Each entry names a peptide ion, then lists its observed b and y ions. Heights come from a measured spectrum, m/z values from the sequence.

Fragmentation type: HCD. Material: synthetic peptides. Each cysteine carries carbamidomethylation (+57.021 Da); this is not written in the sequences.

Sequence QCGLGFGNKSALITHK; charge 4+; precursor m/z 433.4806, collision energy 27
147.113 39 y1+
193.113 4 y3++
249.655 14 y4++
284.172 30 y2+
289.096 8 b2+
306.197 13 y5++
346.118 11 b3+
356.877 6 y10+++
385.219 80 y3+
405.900 11 y11+++
424.907 20 y12+++
449.279 7 y8++
459.202 5 b4+
462.602 4 y13+++
481.609 10 y14+++
498.303 76 y4+
506.301 15 y9++
516.224 24 b5+
525.245 8 b10++
528.937 6 b15+++
534.812 100 y10++
534.952 10 y15+++
560.764 18 b11++
608.346 28 y11++
611.388 18 y5+
617.306 4 b12++
636.857 95 y12++
682.425 9 y6+
693.399 4 y13++
769.457 26 y7+

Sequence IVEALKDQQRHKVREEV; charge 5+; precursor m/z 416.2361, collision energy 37
118.086 32 y1+
213.160 5 b2+
380.222 5 y6++
475.252 5 y11+++
517.950 16 y12+++
526.802 6 y8++
532.273 21 y4+
555.645 15 y13+++
579.324 13 y14+++
590.831 7 y9++
591.336 7 b10++
622.338 6 y15+++
631.341 35 y5+
654.860 67 y10++
655.361 50 y16+++
712.374 100 y11++
759.436 16 y6+
776.421 86 y12++
832.963 36 y13++
868.482 6 y14++
896.495 13 y7+
897.504 6 b8+

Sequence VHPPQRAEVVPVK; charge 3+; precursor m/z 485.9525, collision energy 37
147.113 41 y1+
237.135 100 b2+
246.181 13 y2+
343.234 58 y3+
442.302 2 y4+
458.243 2 b8++
507.778 8 b9++
557.312 2 b10++
561.835 11 y10++
610.362 36 y11++
715.400 2 b6+
1025.610 2 y9+
1122.663 6 y10+

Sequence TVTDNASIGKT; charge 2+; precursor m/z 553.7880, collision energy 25
120.066 14 y1+
201.123 39 b2+
248.160 2 y2+
302.171 4 b3+
305.182 10 y3+
453.730 7 y9++
494.259 5 b10++
503.264 3 y10++
505.298 5 y5+
576.335 3 y6+
602.278 3 b6+
690.378 6 y7+
805.405 11 y8+
859.416 2 b9+
906.453 100 y9+

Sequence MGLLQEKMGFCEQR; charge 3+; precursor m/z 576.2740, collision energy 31
175.119 9 y1+
189.069 45 b2+
296.629 3 y4++
302.153 45 b3+
303.178 17 y2+
370.163 1 y5++
415.237 3 b4+
432.220 8 y3+
464.194 1 y7++
528.242 17 y8++
543.296 1 b5+
592.251 23 y4+
592.763 20 y9++
656.792 31 y10++
672.339 1 b6+
713.334 71 y11++
739.319 12 y5+
769.876 19 y12++
796.341 62 y6+
798.387 100 y13++
800.433 7 b7+
927.381 49 y7+
988.495 1 b9+
1055.476 18 y8+
1184.519 15 y9+
1312.577 4 y10+

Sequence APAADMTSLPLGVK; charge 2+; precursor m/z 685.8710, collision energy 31
147.113 13 y1+
169.097 79 b2+
240.134 74 b3+
246.181 4 y2+
303.203 19 y3+
311.171 26 b4+
416.287 2 y4+
426.198 24 b5+
513.340 95 y5+
557.239 8 b6+
626.424 14 y6+
650.352 100 y13++
658.286 2 b7+
713.456 35 y7+
814.503 66 y8+
858.403 8 b9+
945.544 47 y9+
1060.571 74 y10+
1125.561 2 b12+
1131.608 64 y11+
1202.645 61 y12+
1299.698 2 y13+

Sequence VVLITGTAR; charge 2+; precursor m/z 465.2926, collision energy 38
175.119 16 y1+
199.144 60 b2+
246.156 3 y2+
312.228 10 b3+
347.204 2 y3+
404.225 19 y4+
505.273 82 y5+
618.357 56 y6+
731.441 100 y7+
830.509 10 y8+

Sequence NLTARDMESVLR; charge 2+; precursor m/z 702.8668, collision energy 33
175.119 100 y1+
228.134 26 b2+
288.203 7 y2+
329.182 8 b3+
400.219 4 b4+
474.303 30 y4+
503.261 3 y8++
509.735 4 b9++
538.779 5 y9++
556.320 6 b5+
589.303 8 y10++
603.346 7 y5+
645.845 5 y11++
671.347 33 b6+
734.387 35 y6+
802.388 6 b7+
849.413 23 y7+
931.430 25 b8+
1018.462 18 b9+
1117.531 37 b10+
1230.615 34 b11+

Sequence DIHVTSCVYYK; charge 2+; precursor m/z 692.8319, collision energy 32
147.113 22 y1+
310.176 34 y2+
366.177 100 b3+
456.716 2 b8++
465.246 23 b4+
473.239 23 y3+
566.293 7 b5+
572.308 8 y4+
578.776 94 y9++
635.318 11 y10++
653.325 7 b6+
732.339 6 y5+
813.356 11 b7+
819.371 23 y6+
912.424 21 b8+
920.418 97 y7+
1019.487 62 y8+
1075.488 14 b9+
1156.546 11 y9+

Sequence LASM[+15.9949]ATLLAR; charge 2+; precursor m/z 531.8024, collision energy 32
175.119 14 y1+
185.128 36 b2+
246.156 13 y2+
272.160 14 b3+
359.240 19 y3+
396.226 11 y7++
419.196 2 b4+
439.742 18 y8++
472.324 23 y4+
475.260 4 y9++
490.233 1 b5+
573.372 55 y5+
644.409 100 y6+
704.365 1 b7+
791.444 16 y7+
878.476 45 y8+
949.514 18 y9+